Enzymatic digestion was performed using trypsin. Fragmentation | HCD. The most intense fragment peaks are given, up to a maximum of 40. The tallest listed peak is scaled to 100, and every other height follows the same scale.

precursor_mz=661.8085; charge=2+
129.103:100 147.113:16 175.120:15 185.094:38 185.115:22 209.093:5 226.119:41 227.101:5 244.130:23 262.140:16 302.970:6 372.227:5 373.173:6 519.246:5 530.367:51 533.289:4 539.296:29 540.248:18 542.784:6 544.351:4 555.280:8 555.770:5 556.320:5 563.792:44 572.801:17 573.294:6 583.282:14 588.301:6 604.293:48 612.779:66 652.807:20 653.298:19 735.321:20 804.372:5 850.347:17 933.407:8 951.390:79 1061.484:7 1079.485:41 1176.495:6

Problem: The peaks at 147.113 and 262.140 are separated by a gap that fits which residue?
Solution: Between the peaks lies a gap of 115.027, matching aspartate (D), for which the residue mass is 115.027.

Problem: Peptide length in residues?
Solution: The peptide has 11 residues.

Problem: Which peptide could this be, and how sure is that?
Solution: DKKTDSEEQDK (0.99)

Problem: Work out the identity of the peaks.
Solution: [(129.103, "y1-H2O"), (147.113, "y1"), (226.119, "b2-H2O"), (227.101, "b2-NH3"), (244.130, "b2"), (262.140, "y2"), (372.227, "b3"), (373.173, "y3-NH3"), (519.246, "y4"), (540.248, "y9++"), (588.301, "b5"), (604.293, "y10++"), (652.807, "precursor-H2O++"), (653.298, "precursor-NH3++"), (735.321, "y6"), (804.372, "b7"), (850.347, "y7"), (933.407, "b8"), (951.390, "y8"), (1061.484, "b9"), (1079.485, "y9"), (1176.495, "b10")]